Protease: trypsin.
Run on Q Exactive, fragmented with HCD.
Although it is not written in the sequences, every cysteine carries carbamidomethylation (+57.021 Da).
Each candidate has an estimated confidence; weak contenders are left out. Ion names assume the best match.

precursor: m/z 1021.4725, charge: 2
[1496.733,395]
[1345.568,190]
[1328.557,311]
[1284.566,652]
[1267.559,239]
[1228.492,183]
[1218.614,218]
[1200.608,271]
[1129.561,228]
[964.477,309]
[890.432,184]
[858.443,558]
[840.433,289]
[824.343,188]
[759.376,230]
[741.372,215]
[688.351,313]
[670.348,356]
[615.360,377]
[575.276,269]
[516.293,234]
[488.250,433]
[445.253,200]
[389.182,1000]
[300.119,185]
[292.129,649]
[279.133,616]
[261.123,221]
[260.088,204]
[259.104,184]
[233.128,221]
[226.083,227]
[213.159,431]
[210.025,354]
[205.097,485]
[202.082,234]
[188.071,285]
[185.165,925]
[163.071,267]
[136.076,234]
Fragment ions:
ion	m/z
y1	205.097
y2	292.129
y8	824.343
b6	688.351
b7	759.376
b8	858.443
b12	1218.614
b2-H2O	226.083
b7-H2O	741.372
b8-H2O	840.433
b11-H2O	1129.561
b12-H2O	1200.608
internal-PPHI	445.253
internal-PPHIA	516.293
internal-PPHIAV	615.360
ID: ENPPHIAVSTTAGTGSETSW
Estimated confidence: fairly high
Runners-up: none
Mods: none; Chemical formula: C87H132N24O33; Theoretical neutral mass: 2040.9389 Da; Precursor mass error: -4.1 ppm; Bond coverage: 6 of 19; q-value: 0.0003; Peptide ends: one end was not made by the enzyme; Residues whose order the peaks leave open: E1-I6, S9-A12, G13-T18